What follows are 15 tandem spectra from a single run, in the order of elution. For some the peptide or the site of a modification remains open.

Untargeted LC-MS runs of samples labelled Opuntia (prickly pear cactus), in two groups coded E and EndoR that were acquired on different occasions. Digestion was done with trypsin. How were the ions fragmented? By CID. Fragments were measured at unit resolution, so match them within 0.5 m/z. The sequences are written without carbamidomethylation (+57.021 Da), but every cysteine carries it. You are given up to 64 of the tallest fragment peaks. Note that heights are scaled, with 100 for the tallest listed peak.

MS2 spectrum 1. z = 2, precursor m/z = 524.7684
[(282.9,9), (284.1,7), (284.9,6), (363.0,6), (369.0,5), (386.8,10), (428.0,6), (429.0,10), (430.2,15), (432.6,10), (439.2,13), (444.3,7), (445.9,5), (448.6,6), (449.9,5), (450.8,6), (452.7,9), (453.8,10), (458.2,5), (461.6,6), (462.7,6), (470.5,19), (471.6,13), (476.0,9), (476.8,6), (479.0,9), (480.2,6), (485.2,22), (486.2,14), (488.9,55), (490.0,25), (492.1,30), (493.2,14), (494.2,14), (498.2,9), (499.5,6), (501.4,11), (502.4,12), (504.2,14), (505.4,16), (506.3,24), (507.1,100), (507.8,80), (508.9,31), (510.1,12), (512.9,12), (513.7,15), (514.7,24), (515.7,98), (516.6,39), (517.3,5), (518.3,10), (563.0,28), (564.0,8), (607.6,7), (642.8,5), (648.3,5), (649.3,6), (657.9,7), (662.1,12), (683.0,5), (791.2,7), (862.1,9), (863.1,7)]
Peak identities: y3 +STR 363.0; y4 +E 492.1; y5 +A 563.0; y6 +V 662.1; y7 +E 791.2; b4 386.8; b4-H2O 369.0; prec-H2O++ 515.7; y5 iso1 564.0
Assignment: VSAEVAESTR (prob. 70%)
Measured neutral mass: 1047.522 Da

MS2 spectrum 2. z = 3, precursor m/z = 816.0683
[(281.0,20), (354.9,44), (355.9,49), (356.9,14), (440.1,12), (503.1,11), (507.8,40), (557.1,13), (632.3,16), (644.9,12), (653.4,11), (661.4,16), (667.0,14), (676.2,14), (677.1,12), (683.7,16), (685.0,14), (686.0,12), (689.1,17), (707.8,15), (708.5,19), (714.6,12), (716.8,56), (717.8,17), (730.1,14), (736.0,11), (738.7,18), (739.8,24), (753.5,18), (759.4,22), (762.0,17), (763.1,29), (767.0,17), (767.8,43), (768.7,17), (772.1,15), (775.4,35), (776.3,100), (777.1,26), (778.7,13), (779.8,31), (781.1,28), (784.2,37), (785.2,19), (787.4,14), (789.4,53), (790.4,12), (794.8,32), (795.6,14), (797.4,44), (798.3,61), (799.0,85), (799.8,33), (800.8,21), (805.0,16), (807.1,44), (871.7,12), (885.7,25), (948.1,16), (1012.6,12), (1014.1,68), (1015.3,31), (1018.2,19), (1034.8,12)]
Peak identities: y8 676.2; y9 +I 789.4; y11++ +PQ 507.8; b14++ 716.8; b19-H2O++ 948.1; y9 iso1 790.4
Assignment: KM[Oxidation]VSIEGGEGGDQQPQIAAAATSGK (prob. 35%)
Measured neutral mass: 2445.183 Da

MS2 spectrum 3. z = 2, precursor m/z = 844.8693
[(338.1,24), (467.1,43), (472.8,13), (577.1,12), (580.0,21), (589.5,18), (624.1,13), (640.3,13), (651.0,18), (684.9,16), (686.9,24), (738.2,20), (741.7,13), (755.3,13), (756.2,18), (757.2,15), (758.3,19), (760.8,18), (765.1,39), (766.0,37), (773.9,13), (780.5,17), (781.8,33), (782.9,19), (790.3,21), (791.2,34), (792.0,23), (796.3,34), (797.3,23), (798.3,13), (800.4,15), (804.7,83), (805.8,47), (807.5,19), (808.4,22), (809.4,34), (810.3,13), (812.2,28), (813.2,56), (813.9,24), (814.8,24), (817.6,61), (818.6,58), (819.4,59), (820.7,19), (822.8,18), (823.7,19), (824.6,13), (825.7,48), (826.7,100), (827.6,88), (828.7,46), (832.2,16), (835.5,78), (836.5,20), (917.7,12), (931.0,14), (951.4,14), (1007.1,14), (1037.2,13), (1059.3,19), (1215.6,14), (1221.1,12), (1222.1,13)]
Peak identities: none
Assignment: not identified
Measured neutral mass: 1687.724 Da

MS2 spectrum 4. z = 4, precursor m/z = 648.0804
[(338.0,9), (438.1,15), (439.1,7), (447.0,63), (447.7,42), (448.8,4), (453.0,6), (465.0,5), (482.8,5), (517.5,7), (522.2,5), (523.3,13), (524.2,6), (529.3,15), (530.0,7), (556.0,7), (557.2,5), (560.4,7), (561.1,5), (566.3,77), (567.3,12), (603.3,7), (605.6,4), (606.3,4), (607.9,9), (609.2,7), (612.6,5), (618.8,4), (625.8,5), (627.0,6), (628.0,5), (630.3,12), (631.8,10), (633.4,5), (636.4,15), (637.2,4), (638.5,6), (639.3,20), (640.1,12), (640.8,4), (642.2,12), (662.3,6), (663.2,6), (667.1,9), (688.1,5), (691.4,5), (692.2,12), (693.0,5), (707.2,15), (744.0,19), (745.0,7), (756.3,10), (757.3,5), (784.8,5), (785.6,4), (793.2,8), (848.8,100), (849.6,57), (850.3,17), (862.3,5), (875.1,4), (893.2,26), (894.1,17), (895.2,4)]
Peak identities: y2 +YR 338.0; y3 +D 453.0; y5 +TL 667.1; y7 +PE 893.2; y7++ 447.0; b4 530.0; b11++ 692.2; b12++ +E 756.3; b14++ +GQ 848.8; b5-NH3 642.2; y4 or b14+++ 566.3; y7 iso1 894.1
Assignment: IYRPEEVRPLEEGQPETLDYR (prob. 99%)
Cleavages seen: 7 of 20
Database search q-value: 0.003
Measured neutral mass: 2588.292 Da

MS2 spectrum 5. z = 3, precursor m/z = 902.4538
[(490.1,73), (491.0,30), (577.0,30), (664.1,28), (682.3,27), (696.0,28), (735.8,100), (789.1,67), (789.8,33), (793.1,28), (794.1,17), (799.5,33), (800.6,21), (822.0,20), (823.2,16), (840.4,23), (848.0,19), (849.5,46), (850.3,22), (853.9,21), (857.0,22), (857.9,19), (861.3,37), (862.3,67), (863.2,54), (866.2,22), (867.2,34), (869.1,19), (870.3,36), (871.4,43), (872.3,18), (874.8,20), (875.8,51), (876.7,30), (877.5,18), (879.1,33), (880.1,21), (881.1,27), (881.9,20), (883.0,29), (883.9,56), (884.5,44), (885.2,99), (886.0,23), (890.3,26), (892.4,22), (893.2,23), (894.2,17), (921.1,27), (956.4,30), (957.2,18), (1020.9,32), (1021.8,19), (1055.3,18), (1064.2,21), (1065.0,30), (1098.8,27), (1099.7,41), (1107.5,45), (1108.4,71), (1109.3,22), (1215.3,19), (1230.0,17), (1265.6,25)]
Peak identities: y4 490.1; y5 +S 577.0; y6 +S 664.1; y7 +E 793.1; y14++ 799.5; b10 1107.5; b13++ +TM[Oxidation]D 735.8; b15++ +QN 857.0; b16++ +A 892.4; b17++ +Q 956.4; b18++ +E 1020.9; b20++ +SS 1108.4; b22++ +PF 1230.0; b23++ +A 1265.6; y19++ or b19-H2O++ 1055.3; y4 iso1 491.0; y7 iso1 794.1
Assignment: LVQVRPVSEVTM[Oxidation]DQNAQESSPFAR selected as M+1 (prob. 98%)
Cleavages seen: 10 of 23
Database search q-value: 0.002
Measured neutral mass: 2704.340 Da (M+1 peak)

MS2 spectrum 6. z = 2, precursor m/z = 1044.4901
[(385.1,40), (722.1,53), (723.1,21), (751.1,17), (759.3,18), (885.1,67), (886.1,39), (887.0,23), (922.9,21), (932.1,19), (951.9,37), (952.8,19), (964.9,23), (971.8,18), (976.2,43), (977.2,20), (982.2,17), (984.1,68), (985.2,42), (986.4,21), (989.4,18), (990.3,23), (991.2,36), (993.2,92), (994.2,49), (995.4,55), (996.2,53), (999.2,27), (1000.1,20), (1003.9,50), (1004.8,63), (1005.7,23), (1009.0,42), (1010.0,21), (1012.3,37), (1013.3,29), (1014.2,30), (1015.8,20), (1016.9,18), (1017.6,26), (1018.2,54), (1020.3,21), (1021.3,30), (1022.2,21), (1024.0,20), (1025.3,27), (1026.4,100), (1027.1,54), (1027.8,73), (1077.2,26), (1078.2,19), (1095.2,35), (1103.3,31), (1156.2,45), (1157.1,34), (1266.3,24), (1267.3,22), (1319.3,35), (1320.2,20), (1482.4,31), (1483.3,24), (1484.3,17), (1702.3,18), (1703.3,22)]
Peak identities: none
Assignment: unidentified
Measured neutral mass: 2086.966 Da

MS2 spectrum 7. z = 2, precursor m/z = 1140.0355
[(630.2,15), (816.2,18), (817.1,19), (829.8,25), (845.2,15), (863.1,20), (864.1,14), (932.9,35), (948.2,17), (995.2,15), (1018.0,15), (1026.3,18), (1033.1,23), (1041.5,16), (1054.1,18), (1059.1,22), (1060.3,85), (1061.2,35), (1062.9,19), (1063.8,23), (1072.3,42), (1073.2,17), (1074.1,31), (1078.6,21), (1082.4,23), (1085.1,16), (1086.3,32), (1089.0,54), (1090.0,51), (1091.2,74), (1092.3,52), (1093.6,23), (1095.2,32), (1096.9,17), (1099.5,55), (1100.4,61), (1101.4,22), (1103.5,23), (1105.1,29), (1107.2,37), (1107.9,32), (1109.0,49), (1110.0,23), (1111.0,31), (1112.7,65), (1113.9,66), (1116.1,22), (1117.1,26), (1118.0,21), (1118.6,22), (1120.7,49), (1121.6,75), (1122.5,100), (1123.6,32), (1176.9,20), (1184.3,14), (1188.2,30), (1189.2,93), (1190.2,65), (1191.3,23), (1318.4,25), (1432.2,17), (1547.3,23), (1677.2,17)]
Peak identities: y6 630.2; y8 +GE 816.2; y10 +FE 1092.3; y11 +P 1189.2; y12 +E 1318.4; y14 +DN 1547.3; b9 1089.0; y11 iso1 1190.2
Assignment: VNQM[Oxidation]IEDNEPFEGEALLDAK selected as M+1 (prob. 70%)
Measured neutral mass: 2278.056 Da (M+1 peak)

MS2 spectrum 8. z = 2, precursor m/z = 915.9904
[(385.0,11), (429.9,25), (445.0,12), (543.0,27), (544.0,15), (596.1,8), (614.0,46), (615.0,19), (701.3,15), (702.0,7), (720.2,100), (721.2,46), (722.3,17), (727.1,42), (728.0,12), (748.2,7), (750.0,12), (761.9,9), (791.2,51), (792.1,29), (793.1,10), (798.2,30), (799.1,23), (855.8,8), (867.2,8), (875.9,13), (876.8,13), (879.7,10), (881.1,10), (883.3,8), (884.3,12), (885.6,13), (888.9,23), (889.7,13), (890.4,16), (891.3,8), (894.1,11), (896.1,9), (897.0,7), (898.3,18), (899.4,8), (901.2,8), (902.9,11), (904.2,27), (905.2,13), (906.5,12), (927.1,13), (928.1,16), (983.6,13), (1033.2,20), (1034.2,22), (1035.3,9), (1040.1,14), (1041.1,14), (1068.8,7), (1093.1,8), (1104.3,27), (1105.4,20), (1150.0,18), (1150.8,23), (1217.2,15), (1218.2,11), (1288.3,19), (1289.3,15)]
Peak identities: y3 +PIR 385.0; y6 +PTH 720.2; y7 +A 791.2; y8 +L 904.2; y9 +E 1033.2; y10 +A 1104.3; y13++ +IAL 701.3; b4 429.9; b5 +I 543.0; b6 +A 614.0; b7 +L 727.1; b8 +A 798.2; b9 +E 927.1; y6-H2O 702.0; b6-H2O 596.1; b6 iso1 615.0; y6 iso1 721.2; b7 iso1 728.0; y7 iso1 792.1; y8 iso1 905.2; y10 iso1 1105.4
Assignment: [Formyl]-SAQDIALAELAPTHPIR (prob. 90%)
Cleavages seen: 9 of 16
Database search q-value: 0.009
Measured neutral mass: 1829.966 Da

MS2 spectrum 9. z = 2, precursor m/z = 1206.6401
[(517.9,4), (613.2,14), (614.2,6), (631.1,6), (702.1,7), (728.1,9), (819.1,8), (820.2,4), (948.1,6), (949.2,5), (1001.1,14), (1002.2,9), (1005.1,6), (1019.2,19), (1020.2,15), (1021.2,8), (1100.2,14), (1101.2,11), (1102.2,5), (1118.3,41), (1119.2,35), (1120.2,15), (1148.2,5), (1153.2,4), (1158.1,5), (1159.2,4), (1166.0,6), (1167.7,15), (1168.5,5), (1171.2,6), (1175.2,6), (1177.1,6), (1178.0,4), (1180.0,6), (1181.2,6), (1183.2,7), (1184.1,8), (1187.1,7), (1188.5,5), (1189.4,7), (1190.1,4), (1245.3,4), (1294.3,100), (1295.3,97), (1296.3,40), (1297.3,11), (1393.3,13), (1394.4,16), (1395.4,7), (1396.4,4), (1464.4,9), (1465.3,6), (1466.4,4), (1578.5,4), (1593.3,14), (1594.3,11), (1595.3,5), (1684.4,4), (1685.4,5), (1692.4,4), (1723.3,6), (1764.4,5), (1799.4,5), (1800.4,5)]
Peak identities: y6 613.2; y7 +D 728.1; y12 1294.3; y13 +V 1393.3; y14 +A 1464.4; b8 819.1; b9 +E 948.1; b10 +A 1019.2; b11 +V 1118.3; b17 1799.4; b5-H2O 517.9; b6-H2O 631.1; b7-H2O 702.1; b10-H2O 1001.1; b11-H2O 1100.2; y6 iso1 614.2; b8 iso1 820.2; b10-H2O iso1 1002.2; b10 iso1 1020.2; b11-H2O iso1 1101.2; b11 iso1 1119.2; y12 iso1 1295.3; y14 iso1 1465.3; b17 iso1 1800.4
Assignment: SYADVIAVEAVPIDQIDPAAVQK (prob. 70%)
Measured neutral mass: 2411.266 Da

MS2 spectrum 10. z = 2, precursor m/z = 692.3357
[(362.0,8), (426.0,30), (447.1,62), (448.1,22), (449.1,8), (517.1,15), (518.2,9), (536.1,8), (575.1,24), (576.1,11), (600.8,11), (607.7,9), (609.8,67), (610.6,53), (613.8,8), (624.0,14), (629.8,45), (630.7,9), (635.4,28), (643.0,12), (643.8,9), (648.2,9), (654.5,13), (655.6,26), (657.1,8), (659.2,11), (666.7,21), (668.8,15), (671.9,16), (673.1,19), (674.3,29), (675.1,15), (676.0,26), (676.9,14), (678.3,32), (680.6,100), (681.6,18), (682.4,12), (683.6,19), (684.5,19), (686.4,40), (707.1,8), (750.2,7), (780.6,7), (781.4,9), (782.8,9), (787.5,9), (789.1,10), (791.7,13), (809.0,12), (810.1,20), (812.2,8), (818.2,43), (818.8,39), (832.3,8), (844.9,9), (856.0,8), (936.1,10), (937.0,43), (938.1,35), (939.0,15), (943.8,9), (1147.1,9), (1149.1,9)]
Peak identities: y4 447.1; y6 +GA 575.1; b3 +TM[Oxidation]I 362.0; b5 +SS 536.1; b9 937.0; y4 iso1 448.1; y6 iso1 576.1
Assignment: TM[Oxidation]ISSSWGAPLAF (prob. 45%)
Measured neutral mass: 1382.657 Da

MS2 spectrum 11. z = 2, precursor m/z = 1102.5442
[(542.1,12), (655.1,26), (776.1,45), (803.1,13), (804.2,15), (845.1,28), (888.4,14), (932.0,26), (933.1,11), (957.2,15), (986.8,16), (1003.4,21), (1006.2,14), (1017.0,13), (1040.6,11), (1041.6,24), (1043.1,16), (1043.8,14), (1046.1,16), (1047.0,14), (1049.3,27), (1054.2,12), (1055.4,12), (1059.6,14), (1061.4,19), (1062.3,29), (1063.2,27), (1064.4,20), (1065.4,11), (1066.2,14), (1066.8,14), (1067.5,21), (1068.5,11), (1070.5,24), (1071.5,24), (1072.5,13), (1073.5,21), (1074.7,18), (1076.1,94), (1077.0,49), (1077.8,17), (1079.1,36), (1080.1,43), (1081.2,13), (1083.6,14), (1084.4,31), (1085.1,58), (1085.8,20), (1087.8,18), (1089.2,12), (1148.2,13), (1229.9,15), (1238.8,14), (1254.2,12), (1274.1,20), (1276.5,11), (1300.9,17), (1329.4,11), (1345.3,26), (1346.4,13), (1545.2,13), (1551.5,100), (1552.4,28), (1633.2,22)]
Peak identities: y8 845.1; y9 +S 932.0; y13 1345.3; y9 iso1 933.1; y13 iso1 1346.4
Assignment: DALNSASSLAQTLSGELADGQR (prob. 45%)
Measured neutral mass: 2203.074 Da

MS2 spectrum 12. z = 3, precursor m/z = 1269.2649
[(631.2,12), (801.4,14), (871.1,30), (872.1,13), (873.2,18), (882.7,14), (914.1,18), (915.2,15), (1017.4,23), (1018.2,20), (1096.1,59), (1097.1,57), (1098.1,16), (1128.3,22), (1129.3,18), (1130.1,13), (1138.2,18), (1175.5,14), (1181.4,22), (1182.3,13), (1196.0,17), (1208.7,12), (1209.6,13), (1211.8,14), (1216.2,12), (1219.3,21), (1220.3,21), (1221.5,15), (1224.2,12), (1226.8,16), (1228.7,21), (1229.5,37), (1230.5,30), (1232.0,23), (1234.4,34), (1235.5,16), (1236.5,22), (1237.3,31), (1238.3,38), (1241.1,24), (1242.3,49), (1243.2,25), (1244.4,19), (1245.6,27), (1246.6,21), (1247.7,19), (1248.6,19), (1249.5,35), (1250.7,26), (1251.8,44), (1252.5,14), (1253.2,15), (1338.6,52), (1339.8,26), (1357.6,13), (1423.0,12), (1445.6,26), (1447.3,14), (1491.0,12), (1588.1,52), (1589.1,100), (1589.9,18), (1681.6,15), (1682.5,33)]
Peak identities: y7 871.1; y17++ 1017.4; y20++ +NLE 1196.0; y21++ +G 1224.2; y22++ +G 1252.5; y24++ +GD 1338.6; y26++ +TI 1445.6; b8 801.4; b14 1357.6; y7 iso1 872.1
Assignment: SDPAAPVYITIGDGGNLEGLVYEM[Oxidation]TQPQPDYSAYR selected as M+2 (prob. 90%)
Cleavages seen: 8 of 34
Measured neutral mass: 3804.773 Da (M+2 peak)

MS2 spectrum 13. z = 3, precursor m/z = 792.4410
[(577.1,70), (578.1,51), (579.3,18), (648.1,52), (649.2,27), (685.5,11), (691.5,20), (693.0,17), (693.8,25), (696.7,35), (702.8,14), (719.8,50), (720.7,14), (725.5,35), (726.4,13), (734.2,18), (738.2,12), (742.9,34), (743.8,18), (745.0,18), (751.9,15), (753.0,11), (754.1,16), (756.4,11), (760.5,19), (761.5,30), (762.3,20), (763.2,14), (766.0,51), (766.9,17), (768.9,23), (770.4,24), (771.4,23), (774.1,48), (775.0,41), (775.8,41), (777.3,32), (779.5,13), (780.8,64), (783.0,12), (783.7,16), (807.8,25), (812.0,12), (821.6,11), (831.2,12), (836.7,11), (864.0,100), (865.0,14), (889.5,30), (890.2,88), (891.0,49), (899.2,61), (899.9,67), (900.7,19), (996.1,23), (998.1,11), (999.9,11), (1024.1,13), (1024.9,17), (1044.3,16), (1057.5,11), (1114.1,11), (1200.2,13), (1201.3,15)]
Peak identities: y5 577.1; y6 +A 648.1; y8 +EL 890.2; y17++ 836.7; b10 1044.3; b16++ 742.9; b18++ +EL 864.0; b19++ +A 899.9; y6 iso1 649.2
Assignment: IAGFIAETIQGVGGAVELAPGYLK selected as M+1 (prob. 90%)
Cleavages seen: 5 of 23
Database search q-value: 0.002
Measured neutral mass: 2374.301 Da (M+1 peak)

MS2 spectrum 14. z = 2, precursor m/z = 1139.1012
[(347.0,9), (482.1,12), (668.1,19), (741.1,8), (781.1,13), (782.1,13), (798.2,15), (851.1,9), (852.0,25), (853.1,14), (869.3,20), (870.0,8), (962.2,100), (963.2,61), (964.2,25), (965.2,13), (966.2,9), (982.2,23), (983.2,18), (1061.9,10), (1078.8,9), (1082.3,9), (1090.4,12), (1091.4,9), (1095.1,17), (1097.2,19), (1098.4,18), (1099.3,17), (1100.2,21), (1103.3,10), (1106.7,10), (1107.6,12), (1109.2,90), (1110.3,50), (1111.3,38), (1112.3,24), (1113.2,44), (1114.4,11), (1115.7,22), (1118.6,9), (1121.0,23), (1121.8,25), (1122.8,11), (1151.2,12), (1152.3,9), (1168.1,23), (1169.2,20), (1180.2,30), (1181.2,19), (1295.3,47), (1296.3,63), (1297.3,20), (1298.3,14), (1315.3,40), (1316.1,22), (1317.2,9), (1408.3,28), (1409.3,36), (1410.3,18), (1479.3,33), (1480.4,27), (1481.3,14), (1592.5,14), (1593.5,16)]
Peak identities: y3 +ATR 347.0; y8 962.2; y9 +F 1109.2; y10 +A 1180.2; y11 +D 1295.3; y12 +L 1408.3; y14 +LA 1592.5; b6 798.2; b7 +A 869.3; b8 +L 982.2; b9 +D 1097.2; b10 +A 1168.1; b11 +F 1315.3; b5-NH3 668.1; b6-NH3 781.1; b7-H2O 851.1; b7-NH3 852.0; b10-NH3 1151.2; b7-NH3 iso1 853.1; y8 iso1 963.2; b8 iso1 983.2; y9 iso1 1110.3; b10-NH3 iso1 1152.3; b10 iso1 1169.2; y10 iso1 1181.2; b11 iso1 1316.1; y14 iso1 1593.5
Assignment: QIEQWLALDAFPYELIATR (prob. 90%)
Cleavages seen: 8 of 18
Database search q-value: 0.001
Measured neutral mass: 2276.188 Da

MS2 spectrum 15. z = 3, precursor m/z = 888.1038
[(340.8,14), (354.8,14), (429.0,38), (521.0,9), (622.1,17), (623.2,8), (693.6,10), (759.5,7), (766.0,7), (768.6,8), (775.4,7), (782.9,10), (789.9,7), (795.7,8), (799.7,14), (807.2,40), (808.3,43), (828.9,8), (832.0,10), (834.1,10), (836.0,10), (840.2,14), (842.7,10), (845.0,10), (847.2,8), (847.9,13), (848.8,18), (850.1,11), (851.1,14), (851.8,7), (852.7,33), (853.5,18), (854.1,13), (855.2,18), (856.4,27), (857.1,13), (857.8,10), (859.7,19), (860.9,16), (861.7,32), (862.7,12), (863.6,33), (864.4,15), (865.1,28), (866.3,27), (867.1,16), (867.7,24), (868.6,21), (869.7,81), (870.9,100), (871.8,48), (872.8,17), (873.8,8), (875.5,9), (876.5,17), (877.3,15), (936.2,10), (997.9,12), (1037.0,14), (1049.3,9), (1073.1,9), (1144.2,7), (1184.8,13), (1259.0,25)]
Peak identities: y4 521.0; y5 +T 622.1; y6 +W 808.3; y7 +G 865.1; y8 +A 936.2; y9 +L 1049.3; y15++ 845.0; b15++ 693.6; b17++ +NL 807.2; b18++ +L 863.6; b24++ 1184.8; y7-H2O 847.2; y5 iso1 623.2
Assignment: N[Deamidated]SGM[Oxidation]ADGGPVAANINNLLAGWTQVFK (prob. 35%); alternatively NSGM[Oxidation]ADGGPVAANIN[Deamidated]NLLAGWTQVFK (prob. 10%); alternatively NSGM[Oxidation]ADGGPVAAN[Deamidated]INNLLAGWTQVFK (prob. 10%); alternatively NSGM[Oxidation]ADGGPVAANINN[Deamidated]LLAGWTQVFK (prob. 10%)
Measured neutral mass: 2661.290 Da